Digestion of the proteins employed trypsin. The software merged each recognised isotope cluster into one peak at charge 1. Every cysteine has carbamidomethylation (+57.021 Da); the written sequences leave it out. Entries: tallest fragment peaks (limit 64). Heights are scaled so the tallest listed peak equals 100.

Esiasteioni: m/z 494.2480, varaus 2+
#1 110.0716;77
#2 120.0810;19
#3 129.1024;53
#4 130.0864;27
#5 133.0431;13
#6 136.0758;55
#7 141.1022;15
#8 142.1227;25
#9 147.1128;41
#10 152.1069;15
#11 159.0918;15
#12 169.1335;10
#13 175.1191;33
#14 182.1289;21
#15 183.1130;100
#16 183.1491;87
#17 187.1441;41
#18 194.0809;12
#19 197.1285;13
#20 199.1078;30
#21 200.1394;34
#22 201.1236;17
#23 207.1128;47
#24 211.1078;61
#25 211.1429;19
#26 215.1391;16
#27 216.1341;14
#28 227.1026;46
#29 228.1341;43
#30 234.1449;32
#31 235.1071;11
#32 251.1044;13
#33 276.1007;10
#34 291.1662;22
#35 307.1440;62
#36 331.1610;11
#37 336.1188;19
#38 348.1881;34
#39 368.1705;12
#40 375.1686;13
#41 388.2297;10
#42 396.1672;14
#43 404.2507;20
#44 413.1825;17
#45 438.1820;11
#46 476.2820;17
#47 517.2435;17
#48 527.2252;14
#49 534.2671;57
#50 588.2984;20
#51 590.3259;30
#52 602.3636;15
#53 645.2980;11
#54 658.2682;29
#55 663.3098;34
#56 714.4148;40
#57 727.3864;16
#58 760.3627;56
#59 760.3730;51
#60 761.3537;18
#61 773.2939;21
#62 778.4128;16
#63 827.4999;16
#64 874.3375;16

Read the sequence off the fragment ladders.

From precursor m/z 494.2480 and charge 2+, the neutral mass comes to 986.481 Da.

y ladder as read from the C-terminus, with water plus a proton (19.018) as the base:
y1 147.1128: +128.0950 = K
y2 234.1449: +87.0321 = S
y3 348.1881: +114.0432 = N
y4 534.2671: +186.0790 = W
y5 663.3098: +129.0427 = E
y6 760.3627: +97.0529 = P
From the last y ion to the whole peptide (MH+): 227.13 = possibly A + R, or L/I + N, or Q + V

That gives [227.13]PEWNSK; these steps do not settle the rest.

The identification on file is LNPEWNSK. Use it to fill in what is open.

227.13: LN, 227.127 by calculation
Whole peptide: calculated 986.482 Da, measured 986.481.

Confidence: 0.99
Labelled peaks: y1-H2O at 129.1024, y1-NH3 at 130.0864, y1 at 147.1128, imm W at 159.0918, a2 at 200.1394, b2-NH3 at 211.1078, y2-H2O at 216.1341, b2 at 228.1341, y2 at 234.1449, y3-NH3 at 331.1610, y3 at 348.1881, int(PEW) at 413.1825, y4-NH3 at 517.2435, int(NPEW) at 527.2252, y4 at 534.2671, y5-H2O at 645.2980, y5 at 663.3098, y6 at 760.3627